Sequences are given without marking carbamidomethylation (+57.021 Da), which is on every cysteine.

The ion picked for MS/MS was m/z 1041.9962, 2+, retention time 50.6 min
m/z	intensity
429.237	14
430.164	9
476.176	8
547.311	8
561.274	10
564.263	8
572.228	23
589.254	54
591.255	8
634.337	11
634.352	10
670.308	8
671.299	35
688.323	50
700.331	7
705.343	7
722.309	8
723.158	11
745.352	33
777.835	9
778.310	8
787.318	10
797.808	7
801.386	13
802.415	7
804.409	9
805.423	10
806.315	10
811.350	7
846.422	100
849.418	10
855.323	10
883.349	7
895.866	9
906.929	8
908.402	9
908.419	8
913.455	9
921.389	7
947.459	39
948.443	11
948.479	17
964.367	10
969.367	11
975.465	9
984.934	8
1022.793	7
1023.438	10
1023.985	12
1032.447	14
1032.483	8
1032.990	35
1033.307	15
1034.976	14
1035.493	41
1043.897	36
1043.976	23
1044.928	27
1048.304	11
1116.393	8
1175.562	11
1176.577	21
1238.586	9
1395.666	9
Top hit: QMSEIVGYDLTPDSGTTLR
ID confidence: high
Formula: C88H143N23O33S
Theoretical neutral mass: 2081.9939 Da
Precursor mass error: -7.7 ppm
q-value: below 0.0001
Measured neutral mass: 2081.978 Da
Order not shown by the fragments: Q1-E4, P12-D13, G15-R19
What each peak is:
b4: 476.176
y5: 547.311
b5-NH3: 572.228
b5: 589.254
y6: 634.352
b6-H2O: 670.308
b6-NH3: 671.299
b6: 688.323
b7: 745.352
y15++: 804.409
y8: 846.422
b8: 908.419
y9: 947.459
b9: 1023.438
p-H2O++: 1032.990
y11: 1175.562
y13: 1395.666

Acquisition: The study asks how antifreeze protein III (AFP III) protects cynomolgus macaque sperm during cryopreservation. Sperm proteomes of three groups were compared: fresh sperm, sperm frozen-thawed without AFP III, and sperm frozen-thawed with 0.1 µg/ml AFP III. Sample details: organism: Macaca fascicularis; material: sperm. Protein cleavage by trypsin. Data acquired on timsTOF Pro.